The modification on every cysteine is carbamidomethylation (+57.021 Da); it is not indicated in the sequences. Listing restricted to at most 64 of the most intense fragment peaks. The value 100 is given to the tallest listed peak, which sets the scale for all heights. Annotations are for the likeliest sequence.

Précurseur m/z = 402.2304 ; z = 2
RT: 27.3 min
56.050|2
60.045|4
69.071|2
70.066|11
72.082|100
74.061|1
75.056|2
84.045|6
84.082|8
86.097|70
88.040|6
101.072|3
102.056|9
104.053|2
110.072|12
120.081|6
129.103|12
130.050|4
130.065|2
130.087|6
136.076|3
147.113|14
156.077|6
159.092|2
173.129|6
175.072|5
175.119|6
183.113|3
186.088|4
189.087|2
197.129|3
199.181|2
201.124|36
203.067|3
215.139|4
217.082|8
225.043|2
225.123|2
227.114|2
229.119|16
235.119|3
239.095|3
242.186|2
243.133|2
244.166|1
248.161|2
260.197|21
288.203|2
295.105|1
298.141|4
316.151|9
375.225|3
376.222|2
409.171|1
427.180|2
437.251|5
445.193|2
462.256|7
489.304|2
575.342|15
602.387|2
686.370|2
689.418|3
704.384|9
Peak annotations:
* 147.113 = y1
* 260.197 = y2
* 375.225 = y3
* 462.256 = y4
* 575.342 = y5
* 704.384 = y6
* 229.119 = b2
* 129.103 = y1-H2O
* 130.087 = y1-NH3
* 242.186 = y2-H2O
* 686.370 = y6-H2O
* 201.124 = a2
* 175.072 = internal SD-CO
* 203.067 = internal SD
* 215.139 = internal EL-CO
* 225.123 = internal EL-H2O
* 243.133 = internal EL
* 298.141 = internal LSD-H2O
* 316.151 = internal LSD
* 445.193 = internal ELSD
* 60.045 = imm(S)
* 72.082 = imm(V)
* 84.045 = imm(E-H2O)
* 84.082 = imm(K-NH3)
* 86.097 = imm(L/I)
* 88.040 = imm(D)
* 102.056 = imm(E)
Peptide call: VELSDLK
Match probability: 0.99
Lower-ranked matches: -
Elemental formula: C35H62N8O13
Monoisotopic mass: 802.4436 Da
Error: +3.2 ppm
Cleavages seen: 6 of 6
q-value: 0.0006
Order not shown by the fragments: none

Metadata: The digestion used trypsin. The data were collected using HCD fragmentation.